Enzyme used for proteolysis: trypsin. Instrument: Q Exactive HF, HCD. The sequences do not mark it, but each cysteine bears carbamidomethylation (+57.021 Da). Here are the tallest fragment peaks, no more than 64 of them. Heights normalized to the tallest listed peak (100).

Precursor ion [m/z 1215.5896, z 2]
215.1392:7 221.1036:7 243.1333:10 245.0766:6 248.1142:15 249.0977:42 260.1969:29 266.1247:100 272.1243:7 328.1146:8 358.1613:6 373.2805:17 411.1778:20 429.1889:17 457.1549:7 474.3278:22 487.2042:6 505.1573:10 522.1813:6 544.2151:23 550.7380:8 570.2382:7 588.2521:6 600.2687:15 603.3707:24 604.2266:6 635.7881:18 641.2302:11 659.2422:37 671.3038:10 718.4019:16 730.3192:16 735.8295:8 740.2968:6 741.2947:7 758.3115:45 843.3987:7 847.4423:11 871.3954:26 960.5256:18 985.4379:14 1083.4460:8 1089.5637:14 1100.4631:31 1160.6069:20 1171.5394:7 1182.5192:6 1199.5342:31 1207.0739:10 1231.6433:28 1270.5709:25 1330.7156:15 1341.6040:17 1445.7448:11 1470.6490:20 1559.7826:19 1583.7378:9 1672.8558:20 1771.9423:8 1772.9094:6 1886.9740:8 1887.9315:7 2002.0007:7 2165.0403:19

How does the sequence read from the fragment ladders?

Since the precursor at m/z 1215.5896 has charge 2+, its neutral mass is 2429.165 Da.

y series read C-terminus first; origin at water plus a proton (19.018):
y2 260.1969: +241.1791 = possibly K + L/I
y3 373.2805: +113.0836 = L/I
y4 474.3278: +101.0473 = T
y5 603.3707: +129.0429 = E
y6 718.4019: +115.0312 = D
y7 847.4423: +129.0404 = E
y8 960.5256: +113.0833 = L/I
y9 1089.5637: +129.0381 = E
y10 1160.6069: +71.0432 = A
y11 1231.6433: +71.0364 = A
y12 1330.7156: +99.0723 = V
y13 1445.7448: +115.0292 = D
y14 1559.7826: +114.0378 = N
y15 1672.8558: +113.0732 = L/I
y16 1771.9423: +99.0865 = V
y17 1886.9740: +115.0317 = D
y18 2002.0007: +115.0267 = D
Last y ion to whole peptide (MH+): 428.17 = an unread stretch

b ions read from the N-terminal end; the starting point is a proton (1.007):
b2 266.1247: +265.1174 = possibly H + Q
b3 429.1889: +163.0642 = Y
b4 544.2151: +115.0262 = D
b5 659.2422: +115.0271 = D
b6 758.3115: +99.0693 = V
b7 871.3954: +113.0839 = L/I
b8 985.4379: +114.0425 = N
b9 1100.4631: +115.0252 = D
b10 1199.5342: +99.0711 = V
b11 1270.5709: +71.0367 = A
b12 1341.6040: +71.0331 = A
b13 1470.6490: +129.0450 = E
b14 1583.7378: +113.0888 = L/I

Result: [265.1174 Da]YDDVLNDVAAELEDETL[241.1791 Da], incomplete where a mass is shown. L is written for L/I.

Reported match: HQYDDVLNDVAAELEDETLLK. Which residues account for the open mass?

HQ weighs 265.117, for the gap of 265.1174.
LK weighs 241.179, for the gap of 241.1791.
Peptide mass: 2429.160 Da (calculated).

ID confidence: very strong, 99%
Ions assigned: 260.1969: y2; 373.2805: y3; 474.3278: y4; 603.3707: y5; 718.4019: y6; 847.4423: y7; 960.5256: y8; 1089.5637: y9; 1160.6069: y10; 1231.6433: y11; 1330.7156: y12; 1445.7448: y13; 1559.7826: y14; 1672.8558: y15; 1771.9423: y16; 1886.9740: y17; 2002.0007: y18; 2165.0403: y19; 266.1247: b2; 429.1889: b3; 544.2151: b4; 659.2422: b5; 758.3115: b6; 871.3954: b7; 985.4379: b8; 1100.4631: b9; 1199.5342: b10; 600.2687: b10++; 1270.5709: b11; 635.7881: b11++; 1341.6040: b12; 671.3038: b12++; 1470.6490: b13; 735.8295: b13++; 1583.7378: b14; 248.1142: b2-H2O; 249.0977: b2-NH3; 411.1778: b3-H2O; 641.2302: b5-H2O; 740.2968: b6-H2O; 1083.4460: b9-NH3; 1182.5192: b10-NH3; 730.3192: a6; 843.3987: a7; 1171.5394: a10; 1207.0739: prec-NH3++; 215.1392: int. TL; 243.1333: int. EL; 245.0766: int. ED; 272.1243: int. AAE; 358.1613: int. LED; 487.2042: int. ELED; 522.1813: int. QYDD